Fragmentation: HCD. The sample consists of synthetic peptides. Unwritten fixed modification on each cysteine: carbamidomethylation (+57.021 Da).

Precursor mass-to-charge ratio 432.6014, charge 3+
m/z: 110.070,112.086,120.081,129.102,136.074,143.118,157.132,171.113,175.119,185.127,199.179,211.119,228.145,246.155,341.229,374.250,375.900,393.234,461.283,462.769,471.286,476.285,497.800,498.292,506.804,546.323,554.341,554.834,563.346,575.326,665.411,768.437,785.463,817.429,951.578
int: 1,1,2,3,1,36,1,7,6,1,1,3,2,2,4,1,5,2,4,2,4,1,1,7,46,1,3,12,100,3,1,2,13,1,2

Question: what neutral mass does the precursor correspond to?
The expression (m/z − 1.00728) × 3 evaluates to 1294.782 Da.

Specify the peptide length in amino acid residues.
The peptide has 12 residues.

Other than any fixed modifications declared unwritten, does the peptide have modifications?
None to report.

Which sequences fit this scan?
GLLARPLNSKAR
Conf.: 99%
Competing matches: none

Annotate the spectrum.
| m/z | ion |
|---|---|
| 175.119 | y1 |
| 246.155 | y2 |
| 374.250 | y3 |
| 461.283 | y4 |
| 575.326 | y5 |
| 785.463 | y7 |
| 393.234 | y7^2 |
| 471.286 | y8^2 |
| 506.804 | y9^2 |
| 563.346 | y10^2 |
| 375.900 | y10^3 |
| 171.113 | b2 |
| 228.145 | y2-18 |
| 768.437 | y7-17 |
| 462.769 | y8-17^2 |
| 497.800 | y9-18^2 |
| 498.292 | y9-17^2 |
| 554.341 | y10-18^2 |
| 554.834 | y10-17^2 |
| 143.118 | a2 |
| 157.132 | internal-LA-28 |
| 185.127 | internal-LA |
| 341.229 | internal-LAR |
| 112.086 | imm(R-17) |